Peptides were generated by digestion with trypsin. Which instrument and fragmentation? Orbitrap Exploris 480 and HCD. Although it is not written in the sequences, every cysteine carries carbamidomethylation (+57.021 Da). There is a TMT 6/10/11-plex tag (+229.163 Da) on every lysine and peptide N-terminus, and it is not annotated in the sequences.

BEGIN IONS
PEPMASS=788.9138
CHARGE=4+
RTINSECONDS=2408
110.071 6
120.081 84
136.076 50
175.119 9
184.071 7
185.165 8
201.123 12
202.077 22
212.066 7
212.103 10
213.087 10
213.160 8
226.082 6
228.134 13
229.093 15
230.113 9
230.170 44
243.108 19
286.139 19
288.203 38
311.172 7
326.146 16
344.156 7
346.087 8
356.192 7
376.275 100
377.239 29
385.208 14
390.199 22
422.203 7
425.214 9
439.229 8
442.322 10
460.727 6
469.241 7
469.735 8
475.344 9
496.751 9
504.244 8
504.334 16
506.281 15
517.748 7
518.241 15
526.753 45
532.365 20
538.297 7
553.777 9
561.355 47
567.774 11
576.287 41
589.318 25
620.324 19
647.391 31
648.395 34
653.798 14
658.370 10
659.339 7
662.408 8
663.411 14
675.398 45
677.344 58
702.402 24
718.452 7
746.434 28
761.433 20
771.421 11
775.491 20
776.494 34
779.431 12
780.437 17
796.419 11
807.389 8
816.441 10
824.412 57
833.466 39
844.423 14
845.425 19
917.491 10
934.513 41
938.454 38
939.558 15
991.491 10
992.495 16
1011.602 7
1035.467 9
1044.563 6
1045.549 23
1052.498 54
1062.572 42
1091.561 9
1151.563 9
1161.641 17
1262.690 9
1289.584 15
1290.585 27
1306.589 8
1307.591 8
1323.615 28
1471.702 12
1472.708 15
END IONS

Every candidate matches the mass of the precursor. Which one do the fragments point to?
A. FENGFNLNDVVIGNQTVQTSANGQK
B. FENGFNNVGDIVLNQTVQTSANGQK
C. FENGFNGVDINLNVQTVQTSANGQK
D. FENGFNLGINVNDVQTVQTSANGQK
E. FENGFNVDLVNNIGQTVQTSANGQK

The answer is FENGFNNVGDIVLNQTVQTSANGQK, option B. How many b and y ions match? 16 for A, 19 for B, 16 for C, 16 for D and 16 for E.

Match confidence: 99%
Ions assigned: 376.275: y1 +K, 504.334: y2 +Q, 561.355: y3 +G, 675.398: y4 +N, 746.434: y5 +A, 833.466: y6 +S, 934.513: y7 +T, 1062.572: y8 +Q, 1161.641: y9 +V, 1262.690: y10 +T, 377.239: b1 +F, 506.281: b2 +E, 620.324: b3 +N, 677.344: b4 +G, 824.412: b5 +F, 938.454: b6 +N, 1052.498: b7 +N, 1151.563: b8 +V, 1323.615: b10 +GD, 658.370: y4-NH3, 816.441: y6-NH3, 917.491: y7-NH3, 1044.563: y8-H2O, 1045.549: y8-NH3, 659.339: b4-H2O, 807.389: b5-NH3, 1035.467: b7-NH3, 1306.589: b10-NH3, 796.419: a5, 185.165: int IV-CO, 201.123: int TV, 212.103: int QT-H2O, 213.160: int IV, 228.134: int LN, 229.093: int NN, 230.113: int QT, 243.108: int NQ, 286.139: int GDI, 326.146: int NQT-H2O, 344.156: int NQT, 356.192: int LNQ, 385.208: int VGDI, 120.081: immonium F, 230.170: tag ion, 1307.591: b10-NH3 M+1